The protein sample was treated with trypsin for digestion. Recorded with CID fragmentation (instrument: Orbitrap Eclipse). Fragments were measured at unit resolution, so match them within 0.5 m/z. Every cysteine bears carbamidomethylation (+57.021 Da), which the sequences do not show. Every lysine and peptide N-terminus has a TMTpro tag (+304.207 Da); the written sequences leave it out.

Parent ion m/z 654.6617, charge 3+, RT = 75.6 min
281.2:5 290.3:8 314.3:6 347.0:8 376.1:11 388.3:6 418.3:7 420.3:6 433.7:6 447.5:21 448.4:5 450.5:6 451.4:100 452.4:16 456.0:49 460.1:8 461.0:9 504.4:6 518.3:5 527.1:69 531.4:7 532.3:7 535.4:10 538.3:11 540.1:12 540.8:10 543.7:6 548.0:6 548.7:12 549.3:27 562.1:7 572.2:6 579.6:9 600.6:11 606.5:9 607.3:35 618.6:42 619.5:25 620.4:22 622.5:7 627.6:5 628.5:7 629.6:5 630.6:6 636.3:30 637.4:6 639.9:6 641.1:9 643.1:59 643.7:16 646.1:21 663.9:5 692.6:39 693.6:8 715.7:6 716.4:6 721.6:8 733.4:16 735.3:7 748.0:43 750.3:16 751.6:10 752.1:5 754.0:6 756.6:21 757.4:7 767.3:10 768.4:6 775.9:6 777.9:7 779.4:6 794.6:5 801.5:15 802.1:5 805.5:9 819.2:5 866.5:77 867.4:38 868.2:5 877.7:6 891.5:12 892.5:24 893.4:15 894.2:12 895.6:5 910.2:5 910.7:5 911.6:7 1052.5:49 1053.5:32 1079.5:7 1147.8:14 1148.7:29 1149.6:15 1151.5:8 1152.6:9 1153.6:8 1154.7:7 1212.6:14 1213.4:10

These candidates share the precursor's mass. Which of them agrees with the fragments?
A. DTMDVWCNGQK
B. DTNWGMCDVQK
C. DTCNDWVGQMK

Select A (DTMDVWCNGQK).

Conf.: 99%
Labelled peaks: 290.3: y(2)^2+, 420.3: b(1), 433.7: b(5)^2+, 451.4: y(1), 452.4: y(1) isotope, 456.0: y(5)^2+, 527.1: b(6)^2+, 548.7: y(6)^2+, 607.3: b(7)^2+, 636.3: y(3), 637.4: y(3) isotope, 663.9: b(8)^2+, 692.6: b(9)^2+, 721.6: y(9)^2+, 733.4: y(4)-17, 750.3: y(4), 756.6: b(10)^2+, 767.3: b(4), 768.4: b(4) isotope, 866.5: b(5), 867.4: b(5) isotope, 1052.5: b(6), 1053.5: b(6) isotope, 1212.6: b(7)